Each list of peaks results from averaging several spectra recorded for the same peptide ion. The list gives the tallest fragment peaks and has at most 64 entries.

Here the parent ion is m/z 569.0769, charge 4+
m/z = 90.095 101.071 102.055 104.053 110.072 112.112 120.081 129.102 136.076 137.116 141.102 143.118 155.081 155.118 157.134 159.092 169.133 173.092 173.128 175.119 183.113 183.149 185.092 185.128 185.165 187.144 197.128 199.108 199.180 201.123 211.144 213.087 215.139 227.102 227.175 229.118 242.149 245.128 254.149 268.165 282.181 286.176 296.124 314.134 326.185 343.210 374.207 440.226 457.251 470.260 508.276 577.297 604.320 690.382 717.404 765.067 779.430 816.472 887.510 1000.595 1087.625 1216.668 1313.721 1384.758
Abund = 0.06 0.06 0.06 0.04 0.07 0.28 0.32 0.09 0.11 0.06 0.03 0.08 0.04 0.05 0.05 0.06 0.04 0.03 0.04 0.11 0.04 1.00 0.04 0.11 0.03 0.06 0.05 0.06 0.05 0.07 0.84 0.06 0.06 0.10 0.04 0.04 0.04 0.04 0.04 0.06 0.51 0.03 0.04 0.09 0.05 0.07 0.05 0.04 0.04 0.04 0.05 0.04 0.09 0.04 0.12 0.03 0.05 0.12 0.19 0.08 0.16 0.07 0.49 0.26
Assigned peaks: 175.119 = y1 +R, 343.210 = y3 +PA, 457.251 = y4 +N, 604.320 = y5 +F, 717.404 = y6 +L, 816.472 = y7 +V, 887.510 = y8 +A, 1000.595 = y9 +L, 1087.625 = y10 +S, 1216.668 = y11 +E, 1313.721 = y12 +P, 1384.758 = y13 +A, 326.185 = y3-NH3, 440.226 = y4-NH3, 242.149 = internal VAA, 296.124 = internal PES-H2O, 314.134 = internal PES, 102.055 = imm(E), 120.081 = imm(F)
Putative peptide: NGNILAK[Label:13C(6)15N(2)]VAAPESLAVLFNPAR (confidence 99%)
Residues the ladder does not order: N1-A9, P20-A21

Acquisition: Material from Escherichia coli was analysed. Fragmentation | HCD.